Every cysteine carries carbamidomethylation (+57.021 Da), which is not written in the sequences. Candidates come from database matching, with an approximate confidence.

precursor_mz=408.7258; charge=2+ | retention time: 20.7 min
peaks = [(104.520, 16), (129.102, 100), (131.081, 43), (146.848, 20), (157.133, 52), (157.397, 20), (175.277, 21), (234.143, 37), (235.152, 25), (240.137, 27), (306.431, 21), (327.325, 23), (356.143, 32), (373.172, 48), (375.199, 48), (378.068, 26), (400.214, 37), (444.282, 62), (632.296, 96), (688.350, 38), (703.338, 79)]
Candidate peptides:
1. KEDPISK	0.85
Modified residues: none | Calculated monoisotopic mass: 815.4389 Da | Share of listed intensity explained: 44% | Bond coverage: 3 of 6 | Source protein: Retinoid isomerohydrolase (RPE65, Q16518) | Specificity: one end was not made by the enzyme
Marked peaks:
129.102: y_1-H2O
234.143: y_2
240.137: b_2-H2O
356.143: b_3-NH3
373.172: b_3
400.214: prec-NH3^2
444.282: y_4
688.350: y_6

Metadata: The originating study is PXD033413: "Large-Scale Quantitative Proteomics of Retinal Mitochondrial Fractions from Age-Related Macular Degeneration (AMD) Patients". The biological source of the sample is Homo sapiens. Sample conditions: material: retinal pigment epithelium, organelle-enriched fraction; clinical group: no AMD (Minnesota Grading System stage 1). Proteins were digested with trypsin. Instrument used: Orbitrap Fusion Lumos.